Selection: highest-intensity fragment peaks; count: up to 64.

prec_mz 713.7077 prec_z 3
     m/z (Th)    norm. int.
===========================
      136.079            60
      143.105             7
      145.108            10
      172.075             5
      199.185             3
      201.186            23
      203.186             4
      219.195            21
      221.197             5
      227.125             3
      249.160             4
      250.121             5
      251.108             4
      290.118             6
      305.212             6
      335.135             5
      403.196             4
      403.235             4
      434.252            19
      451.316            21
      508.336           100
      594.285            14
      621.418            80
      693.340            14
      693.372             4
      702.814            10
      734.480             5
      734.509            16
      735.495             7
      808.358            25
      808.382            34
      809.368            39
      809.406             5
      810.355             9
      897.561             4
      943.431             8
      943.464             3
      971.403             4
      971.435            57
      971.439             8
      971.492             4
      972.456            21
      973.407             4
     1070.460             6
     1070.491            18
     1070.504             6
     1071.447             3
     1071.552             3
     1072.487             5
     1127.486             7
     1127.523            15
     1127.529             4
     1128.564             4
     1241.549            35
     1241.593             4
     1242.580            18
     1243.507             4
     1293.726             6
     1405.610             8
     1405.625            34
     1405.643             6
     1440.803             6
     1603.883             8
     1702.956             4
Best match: [iTRAQ8plex]-EC[Carbamidomethyl]VDYVGNYLLGK[iTRAQ8plex] with an M+1 precursor
Certainty: low, 55%
Also possible: [iTRAQ8plex]-EC[Carbamidomethyl]VDYVGN[Deamidated]YLLGK[iTRAQ8plex] (very low, 35%)
Peak identities for the first candidate:
mz,ion
305.212,tag ion
335.135,internal GNY
434.252,b1
451.316,y1
508.336,y2
594.285,b2
621.418,y3
693.340,b3
734.509,y4
808.382,b4
897.561,y5
971.439,b5
1070.504,b6
1127.529,b7
1241.593,b8

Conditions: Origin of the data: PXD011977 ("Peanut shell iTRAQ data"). Sample from Arachis hypogaea. Conditions of this sample: run type: fraction series; material: shell; extract: high-pH reversed-phase peptide fraction; itraq channels: mixed treatment conditions. The enzyme used for digestion was trypsin. Instrument = TripleTOF 5600.